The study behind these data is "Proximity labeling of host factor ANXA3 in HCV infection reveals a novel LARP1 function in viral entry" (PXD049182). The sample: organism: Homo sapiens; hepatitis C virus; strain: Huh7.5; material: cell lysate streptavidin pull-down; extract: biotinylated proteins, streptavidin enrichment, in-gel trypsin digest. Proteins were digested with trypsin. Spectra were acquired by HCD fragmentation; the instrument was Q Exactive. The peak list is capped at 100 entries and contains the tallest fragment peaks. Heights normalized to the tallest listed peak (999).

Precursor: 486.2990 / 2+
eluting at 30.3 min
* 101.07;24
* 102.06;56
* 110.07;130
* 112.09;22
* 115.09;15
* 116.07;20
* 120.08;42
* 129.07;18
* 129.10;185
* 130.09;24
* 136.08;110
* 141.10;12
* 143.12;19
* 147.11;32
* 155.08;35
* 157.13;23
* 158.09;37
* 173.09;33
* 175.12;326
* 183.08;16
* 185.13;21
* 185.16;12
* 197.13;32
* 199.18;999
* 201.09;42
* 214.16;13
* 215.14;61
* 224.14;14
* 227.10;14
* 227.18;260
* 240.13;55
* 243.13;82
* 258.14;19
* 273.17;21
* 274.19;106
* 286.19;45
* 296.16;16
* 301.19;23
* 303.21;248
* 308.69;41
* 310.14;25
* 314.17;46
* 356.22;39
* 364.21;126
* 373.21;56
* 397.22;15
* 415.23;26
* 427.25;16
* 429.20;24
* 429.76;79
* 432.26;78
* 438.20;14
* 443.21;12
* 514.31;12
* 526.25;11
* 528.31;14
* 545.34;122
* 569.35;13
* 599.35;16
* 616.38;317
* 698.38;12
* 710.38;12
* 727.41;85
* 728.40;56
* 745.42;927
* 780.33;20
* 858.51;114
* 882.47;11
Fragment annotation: 175.12 is y1+ +R, 303.21 is y2+ +K, 432.26 is y3+ +E, 545.34 is y4+ +L, 273.17 is y4++, 616.38 is y5+ +A, 308.69 is y5++, 745.42 is y6+ +E, 373.21 is y6++, 858.51 is y7+ +I, 429.76 is y7++, 227.18 is b2+ +LI, 356.22 is b3+ +E, 427.25 is b4+ +A, 158.09 is y1-NH3+, 286.19 is y2-NH3+, 415.23 is y3-NH3+, 528.31 is y4-NH3+, 599.35 is y5-NH3+, 727.41 is y6-H2O+, 364.21 is y6-H2O++, 199.18 is a2+, 157.13 is int(AL-CO), 173.09 is int(EA-CO), 183.08 is int(EA-H2O), 185.13 is int(AL), 201.09 is int(EA), 215.14 is int(IE-CO), 240.13 is int(EK-H2O), 243.13 is int(IE), 258.14 is int(EK), 296.16 is int(IEA-H2O), 314.17 is int(IEA), 443.21 is int(EALE), 102.06 is E immonium, 112.09 is R-NH3 immonium
Matches:
* LIEALEKR 99%
Molecular formula: C43H78N12O13
Precursor error: +2.4 ppm
Bonds covered: 7 of 7
Source protein: Kinesin-like protein KIF23 (KIF23, Q02241)
Observed mass: 970.583 Da
Residues whose order the peaks leave open: none